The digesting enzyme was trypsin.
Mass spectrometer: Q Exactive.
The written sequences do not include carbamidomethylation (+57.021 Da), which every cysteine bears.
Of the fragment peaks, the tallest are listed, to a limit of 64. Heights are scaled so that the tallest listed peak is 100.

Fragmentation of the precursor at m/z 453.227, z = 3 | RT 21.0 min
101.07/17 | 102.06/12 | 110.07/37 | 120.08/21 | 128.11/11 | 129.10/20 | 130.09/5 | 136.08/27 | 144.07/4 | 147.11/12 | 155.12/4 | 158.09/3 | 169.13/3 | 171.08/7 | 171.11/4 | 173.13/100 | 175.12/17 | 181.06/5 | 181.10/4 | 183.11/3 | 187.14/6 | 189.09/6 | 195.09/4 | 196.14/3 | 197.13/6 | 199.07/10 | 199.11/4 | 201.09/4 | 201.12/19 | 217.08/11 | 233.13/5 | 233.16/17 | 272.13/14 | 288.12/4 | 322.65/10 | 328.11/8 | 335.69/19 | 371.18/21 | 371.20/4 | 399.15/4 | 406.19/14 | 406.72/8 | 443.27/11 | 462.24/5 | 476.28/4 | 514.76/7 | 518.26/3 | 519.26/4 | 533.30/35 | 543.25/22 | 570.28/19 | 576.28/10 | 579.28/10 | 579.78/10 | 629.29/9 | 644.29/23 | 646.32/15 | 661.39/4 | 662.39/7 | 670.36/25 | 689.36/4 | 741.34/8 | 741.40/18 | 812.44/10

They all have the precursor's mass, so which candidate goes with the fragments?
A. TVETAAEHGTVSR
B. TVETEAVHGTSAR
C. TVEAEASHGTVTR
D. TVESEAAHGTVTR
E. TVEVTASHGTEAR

Selected: D, TVESEAAHGTVTR. Tally of matched b and y ions: 4 for A, 4 for B, 8 for C, 12 for D and 4 for E.

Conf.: secure
Marked peaks: {"175.12": "y1", "476.28": "y4", "533.30": "y5", "670.36": "y6", "335.69": "y6 2+", "741.40": "y7", "371.20": "y7 2+", "812.44": "y8", "406.72": "y8 2+", "514.76": "y10 2+", "579.28": "y11 2+", "201.12": "b2", "158.09": "y1-NH3", "462.24": "y9-H2O 2+", "570.28": "y11-H2O 2+", "183.11": "b2-H2O", "173.13": "a2", "189.09": "internal-ES-CO", "195.09": "internal-HG", "199.07": "internal-ES-H2O", "201.09": "internal-EA", "217.08": "internal-ES", "272.13": "internal-EAA", "288.12": "internal-SEA", "102.06": "imm E", "110.07": "imm H", "579.78": "y11 2+ isotope"}